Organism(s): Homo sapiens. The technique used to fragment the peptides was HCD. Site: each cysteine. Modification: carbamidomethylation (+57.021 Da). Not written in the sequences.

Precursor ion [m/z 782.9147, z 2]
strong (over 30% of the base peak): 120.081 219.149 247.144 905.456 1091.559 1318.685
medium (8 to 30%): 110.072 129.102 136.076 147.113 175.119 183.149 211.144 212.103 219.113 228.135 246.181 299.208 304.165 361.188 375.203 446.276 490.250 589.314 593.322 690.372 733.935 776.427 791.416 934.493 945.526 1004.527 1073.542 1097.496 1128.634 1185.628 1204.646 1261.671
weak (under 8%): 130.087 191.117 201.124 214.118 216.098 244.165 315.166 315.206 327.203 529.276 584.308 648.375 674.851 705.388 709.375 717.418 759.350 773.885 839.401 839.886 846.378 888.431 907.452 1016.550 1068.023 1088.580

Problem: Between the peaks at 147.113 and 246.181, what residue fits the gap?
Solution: For a gap of 99.068, the match is valine (V), with residue mass 99.068.

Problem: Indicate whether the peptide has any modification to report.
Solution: No, nothing to report.

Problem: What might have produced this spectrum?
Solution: FVGGLSVNTTVEDVK
Posterior probability: 0.99

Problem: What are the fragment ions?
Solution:
mz,ion
120.081,imm F
129.102,y1-H2O+
130.087,y1-NH3+
147.113,y1+
201.124,int. LS
214.118,int. VN
216.098,int. NT
219.149,a2+
228.135,int. GGL
246.181,y2+
247.144,b2+
304.165,b3+
315.166,int. VNT
327.203,int. VGGL
361.188,b4+
490.250,y4+
589.314,y5+
690.372,y6+
709.375,y14++
791.416,y7+
888.431,y8-NH3+
905.456,y8+
1004.527,y9+
1073.542,y10-H2O+
1091.559,y10+
1204.646,y11+
1261.671,y12+
1318.685,y13+

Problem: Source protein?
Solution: RNA-binding protein Musashi homolog 1 (MSI1, O43347), residues 112 to 126.

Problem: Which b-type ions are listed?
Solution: b2, b3 and b4.

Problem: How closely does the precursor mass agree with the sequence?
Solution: Since the calculated m/z is 782.9145, the error works out to +0.3 ppm.